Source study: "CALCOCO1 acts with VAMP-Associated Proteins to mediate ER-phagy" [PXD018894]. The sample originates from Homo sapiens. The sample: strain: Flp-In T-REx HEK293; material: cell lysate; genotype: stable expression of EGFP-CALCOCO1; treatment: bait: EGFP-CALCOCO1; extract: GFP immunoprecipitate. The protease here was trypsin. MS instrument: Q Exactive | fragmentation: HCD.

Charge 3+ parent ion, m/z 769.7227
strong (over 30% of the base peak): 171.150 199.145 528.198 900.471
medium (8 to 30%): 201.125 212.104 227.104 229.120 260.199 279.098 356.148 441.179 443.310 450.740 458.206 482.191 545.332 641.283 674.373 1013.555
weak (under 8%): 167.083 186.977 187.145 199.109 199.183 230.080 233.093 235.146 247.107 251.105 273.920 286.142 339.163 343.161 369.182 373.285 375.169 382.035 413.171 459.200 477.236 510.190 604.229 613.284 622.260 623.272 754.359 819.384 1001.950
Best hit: VVYDLDNPNYTIPEEGDILK - probable, 90%
Mods: none | Chemical formula: C104H159N23O36 | Theoretical neutral mass: 2306.1318 Da | Mass error: +6.3 ppm | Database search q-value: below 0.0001 | Source protein: Cytosolic carboxypeptidase 1 (AGTPBP1, Q9UPW5) | Protein positions: 692-711 | Taxon: Homo sapiens | Order not fixed by the main ion series: Y3-D4, L5-T11, P13-E14, G16-D17, L19-K20
Identified fragments: a2 (171.150), y3++ (187.145), int(PE-CO) (199.109), b2 (199.145), int(DL-CO) (201.125), int(NP) (212.104), int(PE) (227.104), int(DL) (229.120), int(DN) (230.080), int(YD-CO) (251.105), y2 (260.199), int(YD) (279.098), int(GDI) (286.142), int(LDN) (343.161), int(PEE) (356.148), y3 (373.285), int(PNY) (375.169), int(PEEG) (413.171), y8++ (450.740), b4 (477.236), int(PEEGD) (528.198), y5 (545.332), int(PEEGDI) (641.283), y6 (674.373), y8 (900.471), y9 (1013.555)